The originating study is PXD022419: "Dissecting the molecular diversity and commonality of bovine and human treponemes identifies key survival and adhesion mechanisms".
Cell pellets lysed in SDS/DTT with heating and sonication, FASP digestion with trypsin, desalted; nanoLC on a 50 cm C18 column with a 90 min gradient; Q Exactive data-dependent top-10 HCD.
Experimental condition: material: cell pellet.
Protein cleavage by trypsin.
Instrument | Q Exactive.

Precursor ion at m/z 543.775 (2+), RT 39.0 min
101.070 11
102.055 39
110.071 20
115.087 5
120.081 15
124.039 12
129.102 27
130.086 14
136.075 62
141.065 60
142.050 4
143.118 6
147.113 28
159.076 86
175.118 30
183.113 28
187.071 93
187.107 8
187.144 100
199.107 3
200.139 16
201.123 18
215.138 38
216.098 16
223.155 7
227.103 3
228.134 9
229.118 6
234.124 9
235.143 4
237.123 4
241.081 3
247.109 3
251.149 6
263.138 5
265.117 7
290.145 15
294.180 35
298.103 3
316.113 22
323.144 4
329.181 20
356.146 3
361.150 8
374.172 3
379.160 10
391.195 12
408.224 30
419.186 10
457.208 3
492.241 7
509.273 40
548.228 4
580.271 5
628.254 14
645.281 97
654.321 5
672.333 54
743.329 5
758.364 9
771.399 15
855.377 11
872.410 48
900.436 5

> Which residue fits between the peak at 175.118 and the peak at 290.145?
The distance between the peaks is 115.027, which fits the residue mass of aspartate (D), 115.027.

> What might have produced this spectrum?
#1 TLNIPEEDR - 99%

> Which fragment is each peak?
* 102.055 = imm(E)
* 175.118 = y(1)
* 187.144 = a(2)
* 215.138 = b(2)
* 290.145 = y(2)
* 323.144 = y(5)^2
* 329.181 = b(3)
* 356.146 = int PEE
* 419.186 = y(3)
* 548.228 = y(4)
* 628.254 = y(5)-NH3
* 645.281 = y(5)
* 758.364 = y(6)
* 855.377 = y(7)-NH3
* 872.410 = y(7)

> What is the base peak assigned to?
m/z 187.144 corresponds to a(2), i.e. the first 2 residues (TL), charge 1+, minus CO.